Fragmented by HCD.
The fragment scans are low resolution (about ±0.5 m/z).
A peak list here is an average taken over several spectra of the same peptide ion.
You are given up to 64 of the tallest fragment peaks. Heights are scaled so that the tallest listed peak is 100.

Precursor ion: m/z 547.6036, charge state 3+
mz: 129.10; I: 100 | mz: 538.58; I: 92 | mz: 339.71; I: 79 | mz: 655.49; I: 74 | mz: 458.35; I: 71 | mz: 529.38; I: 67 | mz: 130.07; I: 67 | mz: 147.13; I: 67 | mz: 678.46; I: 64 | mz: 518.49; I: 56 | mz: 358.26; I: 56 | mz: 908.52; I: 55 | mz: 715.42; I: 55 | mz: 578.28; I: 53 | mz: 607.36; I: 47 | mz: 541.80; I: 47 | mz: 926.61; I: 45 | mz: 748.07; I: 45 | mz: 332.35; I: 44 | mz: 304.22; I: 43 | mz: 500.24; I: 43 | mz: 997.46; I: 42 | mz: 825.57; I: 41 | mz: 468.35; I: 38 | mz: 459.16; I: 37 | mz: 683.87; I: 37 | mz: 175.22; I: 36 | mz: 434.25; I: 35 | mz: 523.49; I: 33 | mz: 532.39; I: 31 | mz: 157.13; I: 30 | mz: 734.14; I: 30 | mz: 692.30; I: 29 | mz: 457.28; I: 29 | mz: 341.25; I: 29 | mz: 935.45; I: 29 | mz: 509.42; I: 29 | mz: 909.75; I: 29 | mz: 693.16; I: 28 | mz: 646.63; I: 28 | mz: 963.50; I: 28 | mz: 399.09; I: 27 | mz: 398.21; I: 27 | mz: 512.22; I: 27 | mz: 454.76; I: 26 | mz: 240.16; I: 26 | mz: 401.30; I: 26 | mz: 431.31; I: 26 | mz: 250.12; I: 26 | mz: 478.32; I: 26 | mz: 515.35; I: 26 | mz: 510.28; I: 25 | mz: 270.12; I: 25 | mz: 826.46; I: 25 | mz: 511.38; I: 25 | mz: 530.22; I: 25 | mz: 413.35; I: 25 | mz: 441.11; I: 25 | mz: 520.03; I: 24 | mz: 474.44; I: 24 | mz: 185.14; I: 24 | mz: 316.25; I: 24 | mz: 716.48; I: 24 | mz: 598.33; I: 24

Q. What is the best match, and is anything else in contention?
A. AIRHEAFTHMDGQK (secure)

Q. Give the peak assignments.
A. 129.10 y1-H2O; 655.49 b11²⁺; 147.13 y1; 678.46 b6; 715.42 y6; 578.28 y5; 607.36 b5; 541.80 p-H2O³⁺; 926.61 b8; 748.07 b13²⁺; 332.35 y3; 304.22 b5²⁺; 825.57 b7; 683.87 b12²⁺; 532.39 b9²⁺; 157.13 a2; 341.25 b3; 646.63 b11-H2O²⁺; 963.50 y8; 399.09 b10³⁺; 478.32 b4; 826.46 b7 isotope; 413.35 b7²⁺; 185.14 b2; 716.48 y6 isotope

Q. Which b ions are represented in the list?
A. b2, b3, b4, b5, b6, b7, b8, b9, b10, b11, b12 and b13.

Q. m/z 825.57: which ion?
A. m/z 825.57 is labelled b7, which refers to the first 7 residues (AIRHEAF), charge 1+.

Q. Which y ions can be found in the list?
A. y1, y3, y5, y6 and y8.